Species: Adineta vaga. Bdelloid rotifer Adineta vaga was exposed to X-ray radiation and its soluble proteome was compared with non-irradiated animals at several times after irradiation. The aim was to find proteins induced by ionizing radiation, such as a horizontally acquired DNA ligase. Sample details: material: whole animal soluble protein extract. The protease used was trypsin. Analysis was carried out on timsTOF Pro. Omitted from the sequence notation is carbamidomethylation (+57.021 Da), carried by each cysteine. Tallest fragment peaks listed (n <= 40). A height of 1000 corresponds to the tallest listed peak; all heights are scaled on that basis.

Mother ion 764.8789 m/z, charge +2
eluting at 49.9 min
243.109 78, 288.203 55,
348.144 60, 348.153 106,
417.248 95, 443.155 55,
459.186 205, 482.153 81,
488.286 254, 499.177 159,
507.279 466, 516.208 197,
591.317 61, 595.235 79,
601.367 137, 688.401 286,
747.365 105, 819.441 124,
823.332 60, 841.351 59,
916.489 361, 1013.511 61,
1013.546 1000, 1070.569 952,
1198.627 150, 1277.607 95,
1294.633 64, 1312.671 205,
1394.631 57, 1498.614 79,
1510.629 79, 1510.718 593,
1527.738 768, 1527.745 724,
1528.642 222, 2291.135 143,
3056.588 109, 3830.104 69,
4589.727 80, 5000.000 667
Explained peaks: int NQ at 243.11 | y2+ at 288.20 | y3+ at 417.25 | b4+ at 459.19 | y4+ at 488.29 | b5-NH3+ at 499.18 | y9++ at 507.28 | b5+ at 516.21 | y5+ at 601.37 | y6+ at 688.40 | y7+ at 819.44 | b8-H2O+ at 823.33 | b8+ at 841.35 | y8+ at 916.49 | y9+ at 1013.55 | y10+ at 1070.57 | y11+ at 1198.63 | y12+ at 1312.67
Hits:
* TDNQGPPMSIAEIR (confident, 99%)
Chemical formula: C63H105N19O23S
Calculated mass: 1527.7351 Da
Matched intensity: 53%
Neutral mass: 1527.743 Da